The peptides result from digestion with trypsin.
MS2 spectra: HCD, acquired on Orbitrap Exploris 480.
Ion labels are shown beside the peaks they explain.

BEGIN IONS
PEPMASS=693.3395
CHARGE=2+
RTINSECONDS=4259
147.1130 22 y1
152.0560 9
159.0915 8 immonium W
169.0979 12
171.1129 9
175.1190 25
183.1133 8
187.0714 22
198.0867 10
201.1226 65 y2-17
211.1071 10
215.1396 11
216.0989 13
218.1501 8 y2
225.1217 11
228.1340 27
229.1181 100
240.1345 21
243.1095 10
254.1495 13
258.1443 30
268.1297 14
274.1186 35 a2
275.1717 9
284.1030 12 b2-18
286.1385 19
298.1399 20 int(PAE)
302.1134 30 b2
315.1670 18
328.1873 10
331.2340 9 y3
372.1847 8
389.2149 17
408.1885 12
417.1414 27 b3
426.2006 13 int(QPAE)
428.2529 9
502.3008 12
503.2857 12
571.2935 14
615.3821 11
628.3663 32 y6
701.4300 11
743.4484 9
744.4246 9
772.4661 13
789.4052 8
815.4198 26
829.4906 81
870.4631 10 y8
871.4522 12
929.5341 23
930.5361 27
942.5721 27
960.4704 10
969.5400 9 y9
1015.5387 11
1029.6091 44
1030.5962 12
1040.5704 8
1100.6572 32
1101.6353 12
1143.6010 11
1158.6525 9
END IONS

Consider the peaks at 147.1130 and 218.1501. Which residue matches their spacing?
The spacing of 71.0371 matches alanine (A), whose residue mass is 71.0371.

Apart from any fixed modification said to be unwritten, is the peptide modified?
No reportable modification.

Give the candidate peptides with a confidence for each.
1. DWDVNQPAELAK, probability 0.99
Looks chimeric with: VEVQSVQILNQK (2+, m/z 692.89): b2 229.1181, y2 275.1717, b3 328.1873, y3 389.2149, y4 502.3008, y5 615.3821